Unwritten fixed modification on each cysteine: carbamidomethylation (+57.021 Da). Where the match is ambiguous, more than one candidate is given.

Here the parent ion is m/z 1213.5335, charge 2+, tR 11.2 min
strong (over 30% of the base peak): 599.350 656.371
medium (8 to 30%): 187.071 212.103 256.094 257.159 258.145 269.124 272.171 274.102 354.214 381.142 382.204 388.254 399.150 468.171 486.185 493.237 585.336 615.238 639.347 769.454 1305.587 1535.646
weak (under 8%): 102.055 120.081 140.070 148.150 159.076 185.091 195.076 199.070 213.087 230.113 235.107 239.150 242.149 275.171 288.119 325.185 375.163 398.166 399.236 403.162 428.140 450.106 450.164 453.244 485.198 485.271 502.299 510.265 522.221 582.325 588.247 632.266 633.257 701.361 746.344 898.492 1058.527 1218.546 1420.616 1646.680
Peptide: QTGESFLQDDSCCEIGPNLQK
Confidence in the match: 99%
PTMs: only the fixed ones
Formula: C99H156N28O39S2
Monoisotopic mass: 2425.0526 Da
Mass error: -0.1 ppm
Intensity explained: 73%
Bond coverage: 13 of 20
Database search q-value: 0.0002
Assignments: y2+ (275.171), y3+ (388.254), y4+ (502.299), y5+ (599.350), y6+ (656.371), y7+ (769.454), y8+ (898.492), y9+ (1058.527), y10+ (1218.546), y11+ (1305.587), y12+ (1420.616), y13+ (1535.646), b2+ (230.113), y2-H2O+ (257.159), y2-NH3+ (258.145), y4-NH3+ (485.271), y5-NH3+ (582.325), y6-NH3+ (639.347), y14-NH3+ (1646.680), b2-H2O+ (212.103), b2-NH3+ (213.087), b3-H2O+ (269.124), b4-H2O+ (398.166), b4-NH3+ (399.150), b5-H2O+ (485.198), b5-NH3+ (486.185), b6-H2O+ (632.266), b6-NH3+ (633.257), int. TG (159.076), int. GE (187.071), int. SF (235.107), int. LQ (242.149), int. GES-H2O (256.094), int. GES (274.102), int. TGE (288.119), int. PNL (325.185), int. IGPN (382.204), int. CEI (403.162), int. PNLQ (453.244), E immonium (102.055), F immonium (120.081)

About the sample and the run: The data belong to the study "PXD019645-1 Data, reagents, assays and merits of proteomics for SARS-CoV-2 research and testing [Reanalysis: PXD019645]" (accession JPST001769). Protease used: trypsin. Measurements were performed with Orbitrap Fusion Lumos as the instrument.